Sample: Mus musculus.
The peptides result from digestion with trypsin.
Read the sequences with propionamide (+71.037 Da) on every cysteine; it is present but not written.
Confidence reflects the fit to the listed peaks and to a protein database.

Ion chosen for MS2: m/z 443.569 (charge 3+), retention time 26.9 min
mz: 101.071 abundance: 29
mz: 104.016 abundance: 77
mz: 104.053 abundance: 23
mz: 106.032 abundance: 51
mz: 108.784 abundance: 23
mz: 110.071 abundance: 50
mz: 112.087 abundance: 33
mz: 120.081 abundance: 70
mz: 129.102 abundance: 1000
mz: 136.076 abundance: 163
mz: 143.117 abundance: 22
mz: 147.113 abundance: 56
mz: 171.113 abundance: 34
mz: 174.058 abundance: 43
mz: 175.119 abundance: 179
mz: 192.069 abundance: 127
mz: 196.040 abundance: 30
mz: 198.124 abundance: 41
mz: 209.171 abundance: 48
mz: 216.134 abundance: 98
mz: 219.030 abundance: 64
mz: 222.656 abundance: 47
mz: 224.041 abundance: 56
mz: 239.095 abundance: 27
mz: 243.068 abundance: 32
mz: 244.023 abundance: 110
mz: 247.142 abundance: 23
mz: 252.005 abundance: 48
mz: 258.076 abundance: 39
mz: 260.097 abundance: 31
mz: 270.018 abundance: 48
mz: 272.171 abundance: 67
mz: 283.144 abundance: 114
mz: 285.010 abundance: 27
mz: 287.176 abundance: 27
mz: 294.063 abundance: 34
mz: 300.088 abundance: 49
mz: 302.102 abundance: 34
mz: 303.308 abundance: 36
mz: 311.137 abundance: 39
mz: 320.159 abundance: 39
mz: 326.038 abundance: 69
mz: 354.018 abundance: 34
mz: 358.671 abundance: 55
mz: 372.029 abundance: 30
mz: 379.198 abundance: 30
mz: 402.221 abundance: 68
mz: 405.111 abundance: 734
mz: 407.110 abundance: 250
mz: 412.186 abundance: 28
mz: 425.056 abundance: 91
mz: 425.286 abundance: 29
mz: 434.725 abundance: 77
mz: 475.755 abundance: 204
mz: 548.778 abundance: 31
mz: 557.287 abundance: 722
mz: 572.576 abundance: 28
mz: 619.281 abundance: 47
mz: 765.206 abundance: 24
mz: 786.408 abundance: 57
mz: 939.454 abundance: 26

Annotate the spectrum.
175.12 y1 +R; 222.66 y3^2+ +LR; 287.18 y4^2+ +E; 402.22 y6^2+ +TE; 475.76 y7^2+ +F; 557.29 y8^2+ +Y; 216.13 b2 +SK; 379.20 b3 +Y; 786.41 y6-NH3; 548.78 y8-NH3^2+; 198.12 b2-H2O; 412.19 int YFT; 112.09 imm. R-NH3; 120.08 imm. F; 136.08 imm. Y

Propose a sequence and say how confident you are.
SKYFTEELRR
Match confidence: confident, 99%

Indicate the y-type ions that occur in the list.
y1, y3, y4, y6, y7 and y8.

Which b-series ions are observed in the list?
b2 and b3.

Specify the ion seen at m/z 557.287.
The peak at m/z 557.287 is y8^2+: the last 8 residues (YFTEELRR), charge 2+.